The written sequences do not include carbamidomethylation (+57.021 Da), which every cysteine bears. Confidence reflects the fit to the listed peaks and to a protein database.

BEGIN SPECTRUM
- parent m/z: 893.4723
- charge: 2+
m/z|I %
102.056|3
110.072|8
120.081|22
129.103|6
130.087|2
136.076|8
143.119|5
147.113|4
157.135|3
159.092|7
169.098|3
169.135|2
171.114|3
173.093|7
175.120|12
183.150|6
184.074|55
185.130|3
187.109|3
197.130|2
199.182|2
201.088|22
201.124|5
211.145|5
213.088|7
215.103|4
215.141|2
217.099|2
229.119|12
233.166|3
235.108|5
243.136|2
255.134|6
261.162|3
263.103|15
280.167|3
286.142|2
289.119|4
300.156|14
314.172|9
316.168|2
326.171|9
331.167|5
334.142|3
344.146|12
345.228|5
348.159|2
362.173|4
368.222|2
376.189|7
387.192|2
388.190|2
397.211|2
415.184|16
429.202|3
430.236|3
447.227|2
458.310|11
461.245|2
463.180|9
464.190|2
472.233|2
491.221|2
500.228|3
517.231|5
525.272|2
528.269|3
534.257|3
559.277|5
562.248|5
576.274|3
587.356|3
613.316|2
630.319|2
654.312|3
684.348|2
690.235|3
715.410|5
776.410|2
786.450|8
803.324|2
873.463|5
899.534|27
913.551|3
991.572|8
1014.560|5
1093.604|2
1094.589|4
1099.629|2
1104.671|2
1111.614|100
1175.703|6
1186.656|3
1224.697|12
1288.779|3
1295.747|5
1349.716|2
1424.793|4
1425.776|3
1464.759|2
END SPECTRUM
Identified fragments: no ion series assigned
Assignment: no confident match

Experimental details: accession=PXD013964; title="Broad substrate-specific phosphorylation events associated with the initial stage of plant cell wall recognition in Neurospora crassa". Material from Neurospora crassa was analysed. Conditions of this sample: strain: FGSC 2489; genotype: wild type; medium: Vogel's salts, pre-grown on 2% sucrose; treatment: cellobiose; dose: 0.5%; time: 2 minute. Proteins were cut into peptides with trypsin. The mass spectrometer used for acquisition was Q Exactive.